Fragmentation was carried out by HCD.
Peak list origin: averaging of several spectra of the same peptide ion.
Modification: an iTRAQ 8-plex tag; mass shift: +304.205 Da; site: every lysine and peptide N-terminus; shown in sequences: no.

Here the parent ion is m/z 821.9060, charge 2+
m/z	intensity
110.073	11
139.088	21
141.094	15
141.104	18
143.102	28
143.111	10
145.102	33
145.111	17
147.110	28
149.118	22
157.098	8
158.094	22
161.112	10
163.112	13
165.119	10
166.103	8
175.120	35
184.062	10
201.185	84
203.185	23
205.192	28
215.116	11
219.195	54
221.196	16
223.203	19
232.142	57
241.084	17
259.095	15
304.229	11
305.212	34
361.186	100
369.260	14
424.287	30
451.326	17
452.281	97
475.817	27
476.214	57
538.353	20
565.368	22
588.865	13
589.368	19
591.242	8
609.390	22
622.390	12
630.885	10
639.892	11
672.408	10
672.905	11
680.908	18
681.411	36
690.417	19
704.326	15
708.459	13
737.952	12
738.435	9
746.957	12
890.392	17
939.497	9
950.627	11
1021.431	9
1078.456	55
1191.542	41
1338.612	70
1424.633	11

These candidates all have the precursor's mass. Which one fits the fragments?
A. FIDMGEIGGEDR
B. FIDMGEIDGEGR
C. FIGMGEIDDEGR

C, which is FIGMGEIDDEGR. b and y ions matched to peaks: 6 for A, 7 for B and 14 for C.

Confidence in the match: almost certain
Peak assignments: [(158.09, "y1-NH3"), (175.12, "y1"), (215.12, "y2-NH3"), (232.14, "y2"), (305.21, "whole tag"), (361.19, "y3"), (424.29, "a1"), (452.28, "b1"), (476.21, "y4"), (565.37, "b2"), (591.24, "y5"), (622.39, "b3"), (704.33, "y6"), (890.39, "y8"), (939.50, "b6"), (1021.43, "y9"), (1078.46, "y10"), (1191.54, "y11")]